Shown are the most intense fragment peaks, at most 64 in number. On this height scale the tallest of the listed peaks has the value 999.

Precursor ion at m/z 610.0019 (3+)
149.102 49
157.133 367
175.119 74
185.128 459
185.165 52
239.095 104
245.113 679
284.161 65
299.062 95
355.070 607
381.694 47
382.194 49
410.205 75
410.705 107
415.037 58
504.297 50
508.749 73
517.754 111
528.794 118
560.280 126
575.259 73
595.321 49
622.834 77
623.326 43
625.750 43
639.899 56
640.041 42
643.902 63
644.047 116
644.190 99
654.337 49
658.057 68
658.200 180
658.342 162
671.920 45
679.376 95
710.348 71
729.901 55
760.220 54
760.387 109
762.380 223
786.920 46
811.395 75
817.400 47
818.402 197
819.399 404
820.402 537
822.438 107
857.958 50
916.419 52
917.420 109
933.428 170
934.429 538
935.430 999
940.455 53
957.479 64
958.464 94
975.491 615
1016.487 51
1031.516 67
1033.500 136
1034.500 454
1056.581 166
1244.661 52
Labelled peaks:
  157.13 a2
  185.13 b2
  528.79 y10++
  622.83 y12++
  679.38 y13++
  729.90 y14++
  786.92 y15++
  822.44 y16++
  857.96 y17++
  1056.58 y10
  1244.66 y12
Leading candidate: LAANTLSTPSGSSLQRPK (confidence 90%)
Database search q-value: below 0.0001; Protein match: Biorientation of chromosomes in cell division protein 1-like 1 (BOD1L1, Q8NFC6); Neutral mass: 1826.984 Da

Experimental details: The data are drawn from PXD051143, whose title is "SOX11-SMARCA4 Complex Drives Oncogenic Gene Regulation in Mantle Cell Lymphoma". Sample organism: Homo sapiens. The sample: strain: JVM2; material: nuclear protein extract; genotype: BioID2-SOX11 fusion; treatment: doxycycline 0.1 ug/mL and biotin 50 uM; time: 24 h; extract: streptavidin pull-down of biotinylated proteins. Proteolysis: trypsin. Instrument: Orbitrap Fusion Lumos (fragmentation by HCD).